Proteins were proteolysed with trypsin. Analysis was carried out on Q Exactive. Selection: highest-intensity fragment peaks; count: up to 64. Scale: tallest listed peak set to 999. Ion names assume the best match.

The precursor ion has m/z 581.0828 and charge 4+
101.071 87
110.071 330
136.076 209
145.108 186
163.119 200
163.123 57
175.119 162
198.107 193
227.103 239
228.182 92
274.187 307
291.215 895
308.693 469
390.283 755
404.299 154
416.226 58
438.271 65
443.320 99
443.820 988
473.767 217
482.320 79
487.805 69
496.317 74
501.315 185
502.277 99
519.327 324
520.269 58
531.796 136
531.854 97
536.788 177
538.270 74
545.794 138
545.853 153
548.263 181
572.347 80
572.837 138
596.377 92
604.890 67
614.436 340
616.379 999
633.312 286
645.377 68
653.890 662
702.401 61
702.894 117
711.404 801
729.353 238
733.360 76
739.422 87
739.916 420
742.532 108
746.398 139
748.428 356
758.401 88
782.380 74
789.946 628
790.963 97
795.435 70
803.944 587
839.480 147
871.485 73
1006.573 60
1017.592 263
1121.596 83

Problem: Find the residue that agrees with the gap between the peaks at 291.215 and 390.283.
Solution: The separation is 99.068, consistent with valine (V) at residue mass 99.068.

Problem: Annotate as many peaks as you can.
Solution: y1 = 291.22; y2 = 390.28; y3 = 519.33; y4 = 616.38; y4++ = 308.69; b7++ = 496.32; b8++ = 545.85; b9++ = 596.38; b10++ = 653.89; b11++ = 711.40; b12++ = 739.92; b13++ = 803.94; y1-NH3 = 274.19; y3-H2O = 501.32; b6-NH3++ = 438.27; b7-NH3++ = 487.81; b10-NH3++ = 645.38; b11-H2O++ = 702.40; b11-NH3++ = 702.89; b13-NH3++ = 795.44; PE internal = 227.10; immonium Q = 101.07; cleaved tag = 145.11

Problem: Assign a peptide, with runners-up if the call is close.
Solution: (itraq4)-RPLRPQVVTDDGQVPEVK(itraq4) (confidence 99%)

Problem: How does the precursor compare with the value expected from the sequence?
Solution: Calculation gives m/z 581.0849, hence an error of -3.7 ppm.

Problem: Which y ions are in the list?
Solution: y1, y2, y3 and y4.

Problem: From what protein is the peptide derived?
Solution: Adipocyte plasma membrane-associated protein (Apmap, Q9D7N9), residues 11 to 28.

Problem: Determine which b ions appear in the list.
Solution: b7, b8, b9, b10, b11, b12 and b13.